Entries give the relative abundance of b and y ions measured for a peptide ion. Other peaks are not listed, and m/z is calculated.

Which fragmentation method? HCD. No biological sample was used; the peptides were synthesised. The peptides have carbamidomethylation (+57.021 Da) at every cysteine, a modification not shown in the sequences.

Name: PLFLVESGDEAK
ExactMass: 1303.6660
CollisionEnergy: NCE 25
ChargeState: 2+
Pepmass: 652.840
mz: [147.113, 211.144, 218.150, 347.193, 358.213, 417.696, 462.219, 471.297, 474.238, 519.241, 547.772, 570.365, 604.314, 606.273, 699.408, 735.316, 786.440, 834.384, 947.468, 958.488, 1087.531, 1094.536, 1158.568, 1207.620]
rel_int: [736, 10000, 1250, 641, 7617, 78, 306, 5166, 120, 1200, 704, 3105, 249, 2793, 1197, 6357, 445, 6890, 4392, 354, 469, 8560, 182, 1101]
ann: ["y1", "b2", "y2", "y3", "b3", "y8++", "y4", "b4", "y9++", "y5", "y10++", "b5", "y11++", "y6", "b6", "y7", "b7", "y8", "y9", "b9", "b10", "y10", "b11", "y11"]

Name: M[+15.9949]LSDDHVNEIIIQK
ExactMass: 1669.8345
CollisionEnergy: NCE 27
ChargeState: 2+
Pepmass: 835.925
mz: [147.113, 261.127, 275.171, 348.159, 388.255, 463.186, 501.340, 529.216, 547.322, 578.213, 585.758, 604.835, 614.424, 642.300, 662.349, 698.842, 705.865, 715.272, 743.466, 762.407, 814.340, 857.509, 928.383, 956.578, 1057.426, 1093.636, 1170.510, 1208.663, 1283.594, 1323.690, 1396.678, 1410.722, 1524.736]
rel_int: [3167, 2686, 8374, 801, 8604, 953, 4170, 2539, 837, 1934, 4521, 977, 1400, 4009, 524, 987, 5405, 2225, 695, 779, 2534, 3499, 934, 2529, 3879, 2295, 7563, 1740, 10000, 1160, 6924, 2471, 1564]
ann: ["y1", "b2", "y2", "b3", "y3", "b4", "y4", "b9++", "y9++", "b5", "b10++", "y10++", "y5", "b11++", "y11++", "b12++", "y12++", "b6", "y6", "y13++", "b7", "y7", "b8", "y8", "b9", "y9", "b10", "y10", "b11", "y11", "b12", "y12", "b13"]

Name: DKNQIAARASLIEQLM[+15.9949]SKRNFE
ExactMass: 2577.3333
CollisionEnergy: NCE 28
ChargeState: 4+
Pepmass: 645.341
mz: [148.060, 244.129, 295.129, 358.172, 449.249, 464.221, 470.928, 486.231, 520.763, 565.273, 600.321, 613.324, 629.332, 660.683, 670.352, 698.377, 705.889, 741.063, 741.389, 762.398, 769.918, 779.078, 780.400, 927.435]
rel_int: [3379, 1910, 315, 721, 406, 609, 290, 308, 522, 384, 379, 842, 7236, 2092, 301, 1886, 1316, 2908, 3049, 608, 1165, 10000, 910, 663]
ann: ["y1", "b2", "y2", "b3", "b8++", "y7++", "b13+++", "b4", "y8++", "y4", "b16+++", "y15+++", "b17+++", "y17+++", "b6", "y18+++", "b13++", "y19+++", "b7", "y12++", "b14++", "y20+++", "y6", "y7"]

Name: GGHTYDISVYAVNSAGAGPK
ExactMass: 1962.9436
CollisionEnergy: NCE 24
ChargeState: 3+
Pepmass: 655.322
mz: [147.113, 244.166, 252.109, 301.187, 351.182, 353.157, 372.224, 372.669, 400.717, 416.185, 429.246, 436.235, 465.719, 500.283, 516.220, 517.767, 547.251, 567.301, 582.770, 587.315, 631.247, 632.304, 689.325, 701.358, 732.841, 744.331, 800.426, 831.363, 871.463, 930.432, 1034.526, 1093.495, 1133.595, 1164.532, 1220.627, 1263.600]
rel_int: [53, 347, 131, 889, 340, 84, 255, 95, 834, 334, 1373, 328, 1130, 1997, 136, 1659, 2881, 129, 2468, 3562, 437, 371, 37, 10000, 527, 1147, 6211, 2019, 4043, 4060, 2739, 1129, 128, 2218, 57, 257]
ann: ["y1", "y2", "b3", "y3", "y8++", "b4", "y4", "b7++", "y9++", "b8++", "y5", "y10++", "b9++", "y6", "b5", "y11++", "b10++", "y12++", "b11++", "y7", "b6", "b12++", "b13++", "y8", "b14++", "b7", "y9", "b8", "y10", "b9", "y11", "b10", "y12", "b11", "y13", "b12"]

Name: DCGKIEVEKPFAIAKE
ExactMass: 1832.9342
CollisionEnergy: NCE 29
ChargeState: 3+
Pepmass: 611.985
mz: [148.060, 276.065, 276.155, 333.086, 347.193, 352.158, 388.221, 401.692, 452.269, 460.277, 461.181, 516.790, 530.261, 531.314, 566.324, 574.265, 578.787, 630.845, 652.321, 678.382, 687.387, 703.308, 744.382, 751.435, 775.435, 779.946, 802.376, 843.948, 931.419, 1032.572, 1059.514, 1260.683]
rel_int: [4453, 4028, 5454, 876, 3232, 302, 9966, 136, 1899, 1102, 1626, 305, 434, 2189, 1295, 2522, 889, 1147, 209, 1909, 3013, 3816, 1998, 627, 10000, 6025, 4014, 905, 4565, 483, 1381, 197]
ann: ["y1", "b2", "y2", "b3", "y3", "b6++", "y7++", "b7++", "y8++", "y4", "b4", "y9++", "b9++", "y5", "y10++", "b5", "b10++", "y11++", "b11++", "y6", "y12++", "b6", "b13++", "y13++", "y7", "y14++", "b7", "b15++", "b8", "y9", "b9", "y11"]

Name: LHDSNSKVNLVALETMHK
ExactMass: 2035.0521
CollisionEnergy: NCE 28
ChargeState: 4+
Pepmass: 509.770
mz: [147.113, 251.150, 258.634, 284.172, 323.155, 366.177, 379.697, 403.219, 415.212, 415.215, 464.750, 498.249, 516.260, 541.290, 554.791, 567.252, 595.977, 604.325, 639.844, 641.663, 645.302, 654.284, 696.386, 758.387, 782.379, 829.424, 928.492]
rel_int: [1351, 2915, 319, 2140, 244, 452, 1636, 286, 2061, 2061, 235, 5117, 3989, 1448, 10000, 319, 377, 2815, 3511, 1230, 5112, 1077, 362, 3828, 318, 7280, 356]
ann: ["y1", "b2", "y4++", "y2", "y5++", "b3", "y6++", "b11+++", "y3", "y7++", "y8++", "b9++", "y4", "b15+++", "b10++", "b5", "y16+++", "b11++", "b12++", "y17+++", "y5", "b6", "b13++", "y6", "b7", "y7", "y8"]

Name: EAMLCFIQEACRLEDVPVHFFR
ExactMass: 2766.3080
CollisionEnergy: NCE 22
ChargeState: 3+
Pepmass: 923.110
mz: [201.087, 332.127, 401.722, 445.212, 451.256, 508.769, 605.242, 606.315, 707.883, 755.336, 787.898, 802.436, 823.417, 865.395, 876.399, 887.938, 901.504, 933.913, 951.968, 983.447, 1008.510, 1016.531, 1082.044, 1145.574, 1162.059, 1218.601, 1284.121, 1866.818]
rel_int: [1235, 2053, 1109, 638, 4434, 455, 591, 710, 688, 933, 1554, 4194, 1996, 511, 638, 1556, 1573, 2207, 4753, 811, 3962, 1273, 5532, 1265, 10000, 3945, 921, 821]
ann: ["b2", "b3", "y6++", "b4", "y7++", "y8++", "b5", "y4", "y11++", "b12++", "y12++", "y6", "y13++", "b7", "b14++", "y14++", "y7", "b15++", "y15++", "b16++", "y16++", "y8", "y17++", "y9", "y18++", "y19++", "y20++", "b15"]

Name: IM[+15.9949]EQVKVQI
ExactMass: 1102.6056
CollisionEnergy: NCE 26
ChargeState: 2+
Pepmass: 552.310
mz: [132.102, 260.160, 261.127, 359.229, 390.169, 422.733, 486.763, 495.768, 518.228, 586.392, 617.296, 714.451, 745.391, 843.493, 972.518, 990.529]
rel_int: [1791, 1796, 4873, 836, 1320, 778, 4036, 3474, 1315, 1934, 2856, 1774, 685, 10000, 1464, 1857]
ann: ["y1", "y2", "b2", "y3", "b3", "b7++", "b8++", "y8++", "b4", "y5", "b5", "y6", "b6", "y7", "b8", "y8"]

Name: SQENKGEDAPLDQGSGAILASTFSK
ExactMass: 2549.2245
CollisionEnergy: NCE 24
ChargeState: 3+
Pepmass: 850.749
mz: [147.113, 216.098, 234.145, 345.140, 381.213, 433.753, 444.688, 459.183, 480.207, 482.261, 528.733, 569.293, 569.809, 585.275, 587.278, 633.838, 640.330, 642.789, 644.300, 691.352, 706.818, 735.329, 753.414, 773.342, 778.845, 796.420, 807.356, 831.938, 842.874, 866.498, 888.369, 899.416, 937.535, 955.958, 959.406, 982.484, 991.477, 994.557, 1034.993, 1046.531, 1056.459, 1081.589, 1103.553, 1138.610, 1159.051, 1168.074, 1169.543, 1202.567, 1266.669, 1284.570, 1381.696, 1412.629, 1469.650, 1494.780, 1591.833, 1684.741]
rel_int: [296, 2078, 1047, 661, 974, 138, 289, 398, 1157, 1444, 2485, 3792, 192, 789, 620, 1135, 5508, 2343, 271, 593, 1847, 3064, 7505, 1193, 1345, 7681, 1034, 761, 2678, 5376, 1707, 1523, 2100, 965, 10000, 392, 458, 5581, 164, 104, 94, 3833, 271, 7324, 195, 561, 2113, 94, 1407, 1893, 1783, 443, 117, 372, 123, 84]
ann: ["y1", "b2", "y2", "b3", "y3", "y8++", "b8++", "b4", "b9++", "y4", "b10++", "y5", "y12++", "b11++", "b5", "y13++", "y6", "b12++", "b6", "y14++", "b13++", "b14++", "y7", "b7", "b15++", "y16++", "b16++", "y17++", "b17++", "y8", "b8", "b18++", "y9", "b19++", "b9", "y20++", "b20++", "y10", "b21++", "y21++", "b10", "y11", "y22++", "y12", "b23++", "y23++", "b11", "b24++", "y13", "b12", "y14", "b13", "b14", "y15", "y16", "b17"]

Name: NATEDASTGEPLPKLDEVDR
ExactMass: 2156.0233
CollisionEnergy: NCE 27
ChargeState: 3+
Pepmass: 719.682
mz: [175.119, 186.087, 287.135, 290.146, 389.214, 416.178, 486.261, 518.257, 531.205, 542.803, 591.330, 602.242, 633.284, 655.851, 684.362, 734.886, 746.368, 778.402, 813.920, 871.434, 874.463, 935.955, 971.516, 986.479, 1021.997, 1181.652, 1367.717, 1468.764]
rel_int: [1599, 6602, 1914, 238, 333, 385, 2676, 1129, 582, 181, 4790, 340, 634, 471, 2952, 3760, 764, 7744, 5605, 9092, 239, 7339, 3235, 10000, 336, 3010, 442, 253]
ann: ["y1", "b2", "b3", "y2", "y3", "b4", "y8++", "y4", "b5", "y9++", "y10++", "b6", "y5", "y11++", "y12++", "y13++", "y6", "y14++", "y15++", "y16++", "y7", "y17++", "y8", "y18++", "y19++", "y10", "y12", "y13"]

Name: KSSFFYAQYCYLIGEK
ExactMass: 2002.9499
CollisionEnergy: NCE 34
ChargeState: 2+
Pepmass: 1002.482
mz: [147.113, 216.134, 276.155, 333.177, 446.261, 559.345, 722.408, 760.366, 831.404, 882.439, 959.462, 1045.502, 1122.526, 1173.561, 1244.598, 1282.556, 1407.661, 1445.620, 1554.730]
rel_int: [4504, 1479, 1030, 10000, 5146, 2336, 1500, 1847, 1879, 3076, 1439, 2264, 1493, 1721, 2568, 1324, 2444, 1367, 1660]
ann: ["y1", "b2", "y2", "y3", "y4", "y5", "y6", "b6", "b7", "y7", "b8", "y8", "b9", "y9", "y10", "b10", "y11", "b11", "y12"]

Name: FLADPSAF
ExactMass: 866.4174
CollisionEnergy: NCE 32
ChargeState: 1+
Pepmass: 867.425
mz: [166.086, 237.123, 261.160, 324.155, 332.197, 421.208, 447.224, 536.235, 544.277, 607.272, 631.309, 702.346, 720.356]
rel_int: [1329, 1628, 4106, 1271, 1149, 10000, 1995, 677, 219, 63, 480, 548, 27]
ann: ["y1", "y2", "b2", "y3", "b3", "y4", "b4", "y5", "b5", "y6", "b6", "b7", "y7"]